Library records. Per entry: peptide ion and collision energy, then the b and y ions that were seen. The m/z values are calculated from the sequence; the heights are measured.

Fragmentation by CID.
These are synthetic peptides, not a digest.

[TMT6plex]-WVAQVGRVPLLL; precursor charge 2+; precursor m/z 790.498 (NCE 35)
'724.951': 100 <b11++>, '767.514': 35 <y7>, '1065.678': 33 <y10>
'668.409': 30 <b10++>, '1164.746': 29 <y11>, '714.414': 20 <b4>
'513.806': 19 <b7++>, '416.250': 16 <b1>, '563.340': 14 <b8++>
'611.867': 14 <b9++>, '515.318': 13 <b2>, '586.355': 12 <b3>
'866.582': 12 <y8>, '813.482': 10 <b5>, '994.641': 10 <y9>
'1125.673': 10 <b8>, '710.492': 9 <y6>, '870.503': 6 <b6>
'455.323': 4 <y4>, '1026.605': 4 <b7>, '1335.810': 4 <b10>
'554.391': 3 <y5>, '533.343': 1 <y10++>

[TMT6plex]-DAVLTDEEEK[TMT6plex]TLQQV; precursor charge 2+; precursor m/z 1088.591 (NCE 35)
'966.022': 100 <b13++>, '844.461': 46 <b6>, '1030.052': 42 <b14++>
'901.993': 35 <b12++>, '1332.721': 29 <y9>, '845.451': 26 <b11++>
'515.303': 25 <b3>, '628.387': 19 <b4>, '794.927': 18 <b10++>
'945.593': 16 <y6>, '1548.795': 16 <y11>, '416.234': 15 <b2>
'1661.880': 15 <y12>, '345.197': 14 <b1>, '729.434': 13 <b5>
'973.504': 13 <b7>, '1231.589': 12 <b9>, '1203.678': 11 <y8>
'1447.748': 10 <y10>, '1102.547': 8 <b8>, '1831.985': 8 <y14>
'487.287': 6 <y4>, '831.443': 5 <y12++>, '1588.847': 4 <b10>
'1760.948': 4 <y13>, '1802.979': 4 <b12>, '1689.895': 2 <b11>
'1931.037': 1 <b13>

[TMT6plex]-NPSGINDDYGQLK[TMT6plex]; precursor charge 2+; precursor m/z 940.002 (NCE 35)
'837.503': 100 <y5>, '1042.500': 77 <b8>, '1535.790': 63 <y12>
'952.530': 52 <y6>, '344.213': 32 <b1>, '927.473': 30 <b7>
'768.399': 27 <y12++>, '1181.600': 25 <y8>, '376.276': 21 <y1>
'698.403': 19 <b5>, '674.440': 18 <y4>, '489.360': 17 <y2>
'1503.728': 17 <b12>, '1351.706': 13 <y10>, '1390.644': 13 <b11>
'585.319': 12 <b4>, '1067.557': 11 <y7>, '812.446': 9 <b6>
'528.298': 8 <b3>, '1205.564': 8 <b9>, '1294.684': 6 <y9>
'617.418': 5 <y3>, '1438.738': 5 <y11>, '1262.585': 4 <b10>
'441.266': 3 <b2>

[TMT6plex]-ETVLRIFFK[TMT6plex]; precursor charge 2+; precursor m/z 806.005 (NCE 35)
'626.903': 100 <y8++>, '783.497': 64 <y4>, '670.413': 26 <y3>
'1235.735': 16 <b8>, '376.276': 15 <y1>, '523.344': 12 <y2>
'1252.798': 12 <y8>, '828.514': 11 <b5>, '618.371': 9 <b8++>
'672.413': 9 <b4>, '359.213': 8 <b1>, '1052.682': 8 <y6>
'559.329': 7 <b3>, '460.260': 5 <b2>, '939.598': 5 <y5>
'1088.667': 5 <b7>, '1151.750': 4 <y7>, '544.837': 3 <b7++>
'576.379': 3 <y7++>, '941.598': 3 <b6>, '470.303': 2 <y5++>
'526.845': 2 <y6++>

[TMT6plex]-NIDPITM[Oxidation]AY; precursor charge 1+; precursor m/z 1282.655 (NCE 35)
'572.324': 100 <b3>, '782.461': 18 <b5>, '1101.581': 10 <b8>
'457.297': 9 <b2>, '883.509': 7 <b6>, '711.338': 6 <y6>
'1030.544': 6 <b7>, '669.377': 3 <b4>, '939.449': 2 <y8>
'501.201': 1 <y4>

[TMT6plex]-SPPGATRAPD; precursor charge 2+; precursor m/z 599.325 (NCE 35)
'881.448': 100 <y9>, '448.761': 64 <b7++>, '441.227': 57 <y9++>
'317.202': 53 <b1>, '484.280': 29 <b8++>, '784.395': 20 <y8>
'532.806': 19 <b9++>, '568.329': 16 <b4>, '231.098': 13 <y2>
'392.701': 12 <y8++>, '687.342': 11 <y7>, '639.366': 10 <b5>
'559.283': 6 <y5>, '740.414': 5 <b6>, '302.135': 3 <y3>
'458.236': 3 <y4>, '414.255': 2 <b2>, '630.321': 2 <y6>
'896.515': 2 <b7>, '967.552': 2 <b8>, '344.175': 1 <y7++>

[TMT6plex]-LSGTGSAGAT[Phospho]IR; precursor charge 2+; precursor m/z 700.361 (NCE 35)
'668.313': 100 <y6>, '288.203': 15 <y2>, '343.254': 3 <b1>
'803.446': 3 <b7>, '430.286': 2 <b2>, '588.355': 2 <b4>
'597.276': 2 <y5>, '732.409': 2 <b6>, '931.505': 2 <b9>
'1225.603': 2 <b11>, '469.217': 1 <y3>, '487.308': 1 <b3>
'645.377': 1 <b5>, '812.366': 1 <y8>, '860.468': 1 <b8>
'970.435': 1 <y10>, '1057.467': 1 <y11>, '1112.519': 1 <b10>

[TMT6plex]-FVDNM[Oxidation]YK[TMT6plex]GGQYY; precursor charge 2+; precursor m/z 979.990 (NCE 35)
'591.334': 100 <b3>, '889.453': 53 <b11++>, '1368.646': 48 <y9>
'807.921': 33 <b10++>, '686.870': 19 <b7++>, '476.307': 14 <b2>
'377.239': 13 <b1>, '1107.567': 13 <y7>, '944.504': 12 <y6>
'705.377': 9 <b4>, '1483.672': 9 <y10>, '715.381': 6 <b8++>
'1582.741': 6 <y11>, '743.892': 5 <b9++>, '852.412': 4 <b5>
'1015.476': 4 <b6>, '1254.603': 3 <y8>, '1372.734': 2 <b7>
'1486.776': 1 <b9>

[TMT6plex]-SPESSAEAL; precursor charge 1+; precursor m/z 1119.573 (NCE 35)
'917.441': 100 <b7>, '988.478': 81 <b8>, '788.399': 28 <b6>
'803.378': 24 <y8>, '717.362': 20 <b5>, '543.298': 17 <b3>
'630.330': 11 <b4>, '317.202': 2 <b1>

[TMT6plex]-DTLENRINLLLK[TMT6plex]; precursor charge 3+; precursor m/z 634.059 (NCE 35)
'606.903': 100 <y8++>, '688.371': 59 <b4>, '489.360': 34 <y2>
'778.490': 31 <y11++>, '602.444': 27 <y3>, '376.276': 24 <y1>
'706.409': 19 <b10++>, '762.951': 19 <b11++>, '559.329': 17 <b3>
'479.761': 16 <b6++>, '345.197': 14 <b1>, '942.655': 14 <y6>
'829.571': 12 <y5>, '593.325': 9 <b8++>, '715.528': 9 <y4>
'446.245': 7 <b2>, '727.966': 7 <y10++>, '649.867': 6 <b9++>
'802.414': 4 <b5>, '471.831': 3 <y6++>, '671.424': 3 <y9++>
'536.303': 2 <b7++>, '549.882': 2 <y7++>, '1185.642': 1 <b8>
'1298.727': 1 <b9>, '1411.811': 1 <b10>, '1524.895': 1 <b11>

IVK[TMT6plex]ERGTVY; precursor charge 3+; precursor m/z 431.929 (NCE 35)
'556.853': 100 <b8++>, '541.314': 23 <y7++>, '182.081': 21 <y1>
'507.319': 13 <b7++>, '362.685': 7 <y6++>, '281.150': 3 <y2>
'213.160': 2 <b2>, '285.712': 2 <b3++>, '590.848': 2 <y8++>
'350.234': 1 <b4++>, '456.795': 1 <b6++>

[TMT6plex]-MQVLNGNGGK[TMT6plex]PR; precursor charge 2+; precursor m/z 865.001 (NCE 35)
'489.269': 100 <b2>, '1141.664': 98 <y9>, '1028.580': 88 <y8>
'729.419': 84 <b10++>, '588.338': 83 <b3>, '857.515': 68 <y6>
'815.465': 65 <b5>, '701.422': 59 <b4>, '914.537': 57 <y7>
'1240.732': 48 <y10>, '361.211': 44 <b1>, '1368.791': 43 <y11>
'743.473': 34 <y5>, '1457.830': 24 <b10>, '986.529': 23 <b7>
'777.945': 22 <b11++>, '1554.883': 19 <b11>, '684.899': 13 <y11++>
'686.451': 11 <y4>, '872.486': 10 <b6>, '1100.572': 10 <b9>
'272.172': 9 <y2>, '629.430': 7 <y3>, '1043.551': 7 <b8>
'571.336': 4 <y9++>, '620.870': 4 <y10++>, '457.772': 3 <y7++>